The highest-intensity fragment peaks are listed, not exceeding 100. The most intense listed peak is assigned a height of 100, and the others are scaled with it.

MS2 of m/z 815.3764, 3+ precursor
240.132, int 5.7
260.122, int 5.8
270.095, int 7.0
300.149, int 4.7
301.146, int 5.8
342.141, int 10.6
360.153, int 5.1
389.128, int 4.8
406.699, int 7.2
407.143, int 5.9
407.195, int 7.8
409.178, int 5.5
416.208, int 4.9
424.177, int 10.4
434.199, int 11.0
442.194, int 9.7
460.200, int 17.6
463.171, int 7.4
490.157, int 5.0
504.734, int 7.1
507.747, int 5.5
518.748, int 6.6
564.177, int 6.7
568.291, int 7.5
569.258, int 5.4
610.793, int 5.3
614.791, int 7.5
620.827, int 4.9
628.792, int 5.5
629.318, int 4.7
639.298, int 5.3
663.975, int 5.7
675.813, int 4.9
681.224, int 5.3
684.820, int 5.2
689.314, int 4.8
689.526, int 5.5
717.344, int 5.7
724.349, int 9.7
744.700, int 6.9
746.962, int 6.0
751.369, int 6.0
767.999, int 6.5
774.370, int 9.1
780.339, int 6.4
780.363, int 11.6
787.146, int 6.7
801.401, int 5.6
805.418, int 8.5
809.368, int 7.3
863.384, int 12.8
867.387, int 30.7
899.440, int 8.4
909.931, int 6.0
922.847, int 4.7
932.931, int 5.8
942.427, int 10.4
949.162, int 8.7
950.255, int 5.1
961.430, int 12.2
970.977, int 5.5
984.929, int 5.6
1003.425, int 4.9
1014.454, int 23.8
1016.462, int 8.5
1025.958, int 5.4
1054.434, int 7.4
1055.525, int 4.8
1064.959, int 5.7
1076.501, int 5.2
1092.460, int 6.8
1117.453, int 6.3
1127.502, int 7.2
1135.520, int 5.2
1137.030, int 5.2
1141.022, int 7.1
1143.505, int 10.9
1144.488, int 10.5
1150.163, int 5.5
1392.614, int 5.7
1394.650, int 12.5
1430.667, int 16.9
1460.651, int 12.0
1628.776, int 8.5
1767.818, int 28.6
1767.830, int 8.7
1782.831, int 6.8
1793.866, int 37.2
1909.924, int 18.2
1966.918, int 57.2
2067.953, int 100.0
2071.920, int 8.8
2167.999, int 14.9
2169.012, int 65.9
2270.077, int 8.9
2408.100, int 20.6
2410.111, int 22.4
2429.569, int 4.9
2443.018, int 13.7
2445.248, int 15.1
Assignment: SSTTTGDGRPLDIEFSGSC[Carbamidomethyl]SLEK - near certain, 99%
Modifications: carbamidomethylation on C19; Elemental formula: C100H162N28O41S; Calculated mass: 2443.1173 Da; Mass error: -4.1 ppm; Bond coverage: 12 of 22; Protein match: NADH dehydrogenase [ubiquinone] 1 alpha subcomplex subunit 10, mitochondrial (Ndufa10, Q99LC3); Species: Mus musculus; Observed mass: 2443.107 Da; Stretches of unproven order: D7-R9, P10-D12, G17-C19, S20-L21, E22-K23
Annotated peaks: 2067.95 = y19, 2169.01 = b21, 1966.92 = y18, 867.39 = y8, 1014.45 = y9, 1909.92 = y17, 460.20 = b5-H2O, 1430.67 = b14, 863.38 = b9, 780.36 = y7, 434.20 = y8²⁺, 1143.51 = y10, 942.43 = b10-H2O, 2270.08 = y21, 809.37 = p-H2O³⁺, 1141.02 = b22-NH3²⁺, 260.12 = int(TTG), 984.93 = b19²⁺, 628.79 = y11²⁺, 1025.96 = y19-NH3²⁺, 1076.50 = y20-NH3²⁺, 1135.52 = y21²⁺, 1055.53 = b11-H2O

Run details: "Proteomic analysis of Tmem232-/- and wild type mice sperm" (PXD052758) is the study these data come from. The biological source of the sample is Mus musculus. Conditions of this sample: material: sperm from caudal epididymis; time: 8 weeks old; multiplexed genotypes: Tmem232 knockout and wild type. Enzymatic digestion was performed using trypsin. Mass spectrometer: timsTOF Pro. Processing: isotope clusters collapsed and converted to charge 1; other peaks left as measured.